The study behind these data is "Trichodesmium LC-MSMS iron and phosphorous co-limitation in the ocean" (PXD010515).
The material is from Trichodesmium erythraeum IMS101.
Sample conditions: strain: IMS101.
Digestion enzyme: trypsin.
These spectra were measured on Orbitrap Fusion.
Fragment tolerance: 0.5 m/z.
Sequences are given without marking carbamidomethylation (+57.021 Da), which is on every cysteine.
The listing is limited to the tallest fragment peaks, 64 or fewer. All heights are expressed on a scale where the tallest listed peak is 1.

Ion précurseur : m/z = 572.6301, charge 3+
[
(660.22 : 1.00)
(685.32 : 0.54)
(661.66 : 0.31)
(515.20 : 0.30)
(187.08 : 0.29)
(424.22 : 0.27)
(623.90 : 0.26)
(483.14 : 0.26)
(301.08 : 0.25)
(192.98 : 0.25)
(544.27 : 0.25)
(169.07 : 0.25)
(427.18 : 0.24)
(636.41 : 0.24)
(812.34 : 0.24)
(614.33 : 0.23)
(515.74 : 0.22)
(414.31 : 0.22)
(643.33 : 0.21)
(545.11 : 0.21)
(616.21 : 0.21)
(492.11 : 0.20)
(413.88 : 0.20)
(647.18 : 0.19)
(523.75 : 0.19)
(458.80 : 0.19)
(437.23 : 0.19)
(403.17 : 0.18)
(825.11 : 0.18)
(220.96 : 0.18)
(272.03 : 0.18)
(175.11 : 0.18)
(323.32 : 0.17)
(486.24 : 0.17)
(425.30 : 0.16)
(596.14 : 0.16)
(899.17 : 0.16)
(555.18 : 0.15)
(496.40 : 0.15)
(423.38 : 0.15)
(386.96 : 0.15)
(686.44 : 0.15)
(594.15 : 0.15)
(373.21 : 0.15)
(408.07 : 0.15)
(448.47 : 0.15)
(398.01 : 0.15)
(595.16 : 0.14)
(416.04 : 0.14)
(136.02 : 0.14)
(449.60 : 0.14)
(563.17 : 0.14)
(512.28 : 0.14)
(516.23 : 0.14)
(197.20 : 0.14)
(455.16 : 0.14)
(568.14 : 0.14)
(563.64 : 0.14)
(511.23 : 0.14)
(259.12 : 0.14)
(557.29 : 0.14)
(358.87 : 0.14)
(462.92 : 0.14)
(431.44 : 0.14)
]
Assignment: AWEWSVALLPASTER - 90%
Modifications: none; Bonds covered: 3 of 14; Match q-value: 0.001; Taxon: Trichodesmium erythraeum; Precursor neutral mass: 1714.868 Da; Residues the ladder does not order: A1-P10, S12-E14
Fragment assignments: 175.11 y1, 386.96 b3 or y7 2+, 492.11 y4, 555.18 b4-H2O, 563.17 y5, 660.22 y6 or b5